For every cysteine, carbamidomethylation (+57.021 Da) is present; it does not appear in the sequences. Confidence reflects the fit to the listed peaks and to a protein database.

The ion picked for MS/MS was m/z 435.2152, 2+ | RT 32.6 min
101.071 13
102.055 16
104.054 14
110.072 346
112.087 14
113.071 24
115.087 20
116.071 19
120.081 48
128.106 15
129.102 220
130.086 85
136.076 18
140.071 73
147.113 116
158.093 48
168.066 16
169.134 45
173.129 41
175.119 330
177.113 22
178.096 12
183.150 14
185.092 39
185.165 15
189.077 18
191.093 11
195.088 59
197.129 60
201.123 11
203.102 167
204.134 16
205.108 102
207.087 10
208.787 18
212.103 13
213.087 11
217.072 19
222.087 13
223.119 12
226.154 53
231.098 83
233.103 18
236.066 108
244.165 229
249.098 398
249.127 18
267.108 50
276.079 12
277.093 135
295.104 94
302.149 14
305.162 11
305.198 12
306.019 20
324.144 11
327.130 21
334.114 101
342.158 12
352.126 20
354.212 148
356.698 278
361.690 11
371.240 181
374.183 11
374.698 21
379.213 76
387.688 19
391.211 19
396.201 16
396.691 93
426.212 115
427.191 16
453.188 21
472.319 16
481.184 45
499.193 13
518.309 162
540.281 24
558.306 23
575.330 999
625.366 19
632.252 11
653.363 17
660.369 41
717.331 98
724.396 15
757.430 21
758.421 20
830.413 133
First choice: [Acetyl]-DHGFPVR, probability 85%; or another sequence or form, probability 15%
Theoretical neutral mass: 868.4192 Da; Explained intensity: 53%; Backbone bonds with an ion: 5 of 6; Taxon: Homo sapiens; Order not shown by the fragments: P5-V6
Fragment assignments: {"H immonium": 110.072, "R-NH3 immonium": 112.087, "F immonium": 120.081, "y1-NH3": 158.093, "int(PV-CO)": 169.134, "y1": 175.119, "int(HG)": 195.088, "int(PV)": 197.129, "a2": 267.108, "b2-H2O": 277.093, "b2": 295.104, "int(GFP)": 302.149, "b3-H2O": 334.114, "int(HGF)": 342.158, "b3": 352.126, "y3-NH3": 354.212, "y6^2": 356.698, "y3": 371.240, "parent-H2O^2": 426.212, "b4-H2O": 481.184, "b4": 499.193, "y4": 518.309, "y5-NH3": 558.306, "y5": 575.330}

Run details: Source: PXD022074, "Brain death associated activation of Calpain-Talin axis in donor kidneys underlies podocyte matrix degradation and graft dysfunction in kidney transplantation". Derived from Homo sapiens. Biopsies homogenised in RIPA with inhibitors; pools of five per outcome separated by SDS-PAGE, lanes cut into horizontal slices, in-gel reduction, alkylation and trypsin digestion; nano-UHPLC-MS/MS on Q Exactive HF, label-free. Experimental condition: run type: fraction series; material: kidney cortex biopsy, pooled; fraction: gel slice 12. Digestion of the proteins employed trypsin. MS instrument: Q Exactive HF.